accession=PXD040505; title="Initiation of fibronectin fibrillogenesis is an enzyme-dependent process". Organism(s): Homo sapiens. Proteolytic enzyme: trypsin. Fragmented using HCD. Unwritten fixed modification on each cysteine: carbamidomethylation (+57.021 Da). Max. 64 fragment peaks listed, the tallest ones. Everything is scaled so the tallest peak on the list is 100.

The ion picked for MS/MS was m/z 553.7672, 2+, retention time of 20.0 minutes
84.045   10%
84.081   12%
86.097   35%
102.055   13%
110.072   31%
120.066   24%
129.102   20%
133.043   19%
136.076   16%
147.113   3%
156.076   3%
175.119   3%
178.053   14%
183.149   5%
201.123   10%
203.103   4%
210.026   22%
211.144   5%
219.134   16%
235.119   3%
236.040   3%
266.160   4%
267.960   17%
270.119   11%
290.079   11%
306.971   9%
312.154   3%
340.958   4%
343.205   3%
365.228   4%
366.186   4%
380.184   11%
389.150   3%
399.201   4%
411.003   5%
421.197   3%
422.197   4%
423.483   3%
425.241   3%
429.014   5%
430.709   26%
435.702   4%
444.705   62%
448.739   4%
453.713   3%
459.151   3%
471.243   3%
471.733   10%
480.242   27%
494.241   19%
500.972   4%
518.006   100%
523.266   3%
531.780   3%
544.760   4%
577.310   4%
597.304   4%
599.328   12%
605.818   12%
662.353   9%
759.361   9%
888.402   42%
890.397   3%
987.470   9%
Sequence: HKVYACEVT - confident
PTMs: only the fixed ones; Formula: C48H75N13O15S; Monoisotopic mass: 1105.5226 Da; Mass error: -2.5 ppm; Matched intensity: 44%; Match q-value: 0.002; Neutral mass: 1105.520 Da; Residues the ladder does not order: H1-K2, Y4-A5
Peak assignments:
* 120.066 = y1
* 219.134 = y2
* 266.160 = b2
* 365.228 = b3
* 599.328 = b5
* 759.361 = b6
* 380.184 = b6(2+)
* 888.402 = b7
* 444.705 = b7(2+)
* 987.470 = b8
* 494.241 = b8(2+)
* 102.055 = y1-18
* 201.123 = y2-18
* 435.702 = b7-18(2+)
* 544.760 = precursor-18(2+)
* 389.150 = int(CEV)
* 84.045 = Imm-E-18
* 84.081 = Imm-K-17
* 110.072 = Imm-H
* 133.043 = Imm-C(cam)
* 136.076 = Imm-Y